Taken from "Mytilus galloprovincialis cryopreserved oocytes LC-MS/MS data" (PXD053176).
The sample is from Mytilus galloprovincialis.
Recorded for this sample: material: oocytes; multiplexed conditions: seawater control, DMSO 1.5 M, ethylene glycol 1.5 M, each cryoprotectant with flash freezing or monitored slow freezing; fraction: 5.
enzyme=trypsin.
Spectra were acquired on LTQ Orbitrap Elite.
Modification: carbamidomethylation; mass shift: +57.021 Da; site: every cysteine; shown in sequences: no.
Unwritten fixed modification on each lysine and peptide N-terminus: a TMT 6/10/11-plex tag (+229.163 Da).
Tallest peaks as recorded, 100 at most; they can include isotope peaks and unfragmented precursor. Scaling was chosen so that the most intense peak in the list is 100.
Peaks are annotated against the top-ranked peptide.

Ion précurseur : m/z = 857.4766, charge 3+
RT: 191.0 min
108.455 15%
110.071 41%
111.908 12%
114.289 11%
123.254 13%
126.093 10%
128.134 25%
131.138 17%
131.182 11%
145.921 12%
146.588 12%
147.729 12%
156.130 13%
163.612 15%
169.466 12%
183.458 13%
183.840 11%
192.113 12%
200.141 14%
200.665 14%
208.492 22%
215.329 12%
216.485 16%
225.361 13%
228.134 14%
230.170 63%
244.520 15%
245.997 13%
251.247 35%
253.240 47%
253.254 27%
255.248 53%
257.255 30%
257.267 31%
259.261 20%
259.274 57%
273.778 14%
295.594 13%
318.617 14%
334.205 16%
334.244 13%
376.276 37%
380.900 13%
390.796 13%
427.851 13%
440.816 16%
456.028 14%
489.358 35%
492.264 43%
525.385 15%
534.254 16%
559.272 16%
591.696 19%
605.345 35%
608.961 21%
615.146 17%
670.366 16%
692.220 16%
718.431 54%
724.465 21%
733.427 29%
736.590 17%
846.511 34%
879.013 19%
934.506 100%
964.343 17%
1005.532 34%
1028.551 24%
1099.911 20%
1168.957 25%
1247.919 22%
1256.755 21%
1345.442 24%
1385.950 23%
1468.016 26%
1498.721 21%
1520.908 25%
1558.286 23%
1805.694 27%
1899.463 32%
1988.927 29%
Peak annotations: 110.071 H immonium, 128.134 reporter ion, 131.138 reporter ion, 230.170 intact tag, 376.276 y1, 489.358 y2, 492.264 b2, 605.345 b3, 718.431 b4, 733.427 y4, 846.511 y5, 934.506 b6
Putative peptide: FDIITDAVQVQQHLEDLK
P(correct): 0.99
Modified residues: only the fixed ones | Molecular formula: C110[13C]8H190N26[15N]2O35 | Precursor mass error: -3.0 ppm | Explained intensity: 28% | Bond coverage: 8 of 17 | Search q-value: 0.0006 | Protein match: GST N-terminal domain-containing protein (MGAL_10B044039, A0A8B6CXS9) | Taxon: Mytilus galloprovincialis | Measured neutral mass: 2569.408 Da | Order not fixed by the main ion series: F1-D2, T5-D6, A7-H13, E15-D16